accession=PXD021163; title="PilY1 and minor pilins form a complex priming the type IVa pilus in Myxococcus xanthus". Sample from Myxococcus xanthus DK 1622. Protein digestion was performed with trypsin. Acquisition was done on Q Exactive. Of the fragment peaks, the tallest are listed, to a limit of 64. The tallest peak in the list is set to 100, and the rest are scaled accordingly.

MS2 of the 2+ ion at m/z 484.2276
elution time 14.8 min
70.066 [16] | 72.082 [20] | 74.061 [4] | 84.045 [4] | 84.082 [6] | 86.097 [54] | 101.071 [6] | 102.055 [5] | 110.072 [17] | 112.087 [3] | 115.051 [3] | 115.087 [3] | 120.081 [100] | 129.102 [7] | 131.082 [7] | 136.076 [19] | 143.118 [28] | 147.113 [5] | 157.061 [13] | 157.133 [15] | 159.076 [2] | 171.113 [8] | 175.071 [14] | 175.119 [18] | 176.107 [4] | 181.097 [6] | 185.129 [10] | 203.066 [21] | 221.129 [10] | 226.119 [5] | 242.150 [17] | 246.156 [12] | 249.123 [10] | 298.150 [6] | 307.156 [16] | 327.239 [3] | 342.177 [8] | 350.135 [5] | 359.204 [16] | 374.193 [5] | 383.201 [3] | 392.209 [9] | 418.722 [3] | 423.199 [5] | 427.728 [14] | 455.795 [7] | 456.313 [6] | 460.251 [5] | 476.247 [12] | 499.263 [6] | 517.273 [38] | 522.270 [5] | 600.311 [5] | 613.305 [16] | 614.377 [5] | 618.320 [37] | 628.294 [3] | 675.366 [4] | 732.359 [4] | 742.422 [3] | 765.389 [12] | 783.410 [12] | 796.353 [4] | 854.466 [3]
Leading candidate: SDFTGTPSR
Probability correct: 0.99
PTMs: none | Theoretical neutral mass: 966.4407 Da | Error: -0.0 ppm | From protein: DNA polymerase III subunit delta' (holB, Q1D8K6) | Position in protein: 95-103 | Neutral mass: 966.441 Da
What each peak is:
70.066	P immonium
74.061	T immonium
112.087	R-NH3 immonium
120.081	F immonium
131.082	int. TG-CO
159.076	int. TG
175.071	a2
175.119	y1
203.066	b2
221.129	int. FT-CO
249.123	int. FT
342.177	y3-NH3
350.135	b3
359.204	y3
374.193	y7-H2O^2
383.201	y7^2
460.251	y4
499.263	y5-H2O
517.273	y5
600.311	y6-H2O
618.320	y6
765.389	y7
Probable co-eluting peptide: LAGLHTEAR/2 at m/z 484.27, with b2 185.129, b3 242.150, y2 246.156, y4 476.247, y5 613.305, y7 783.410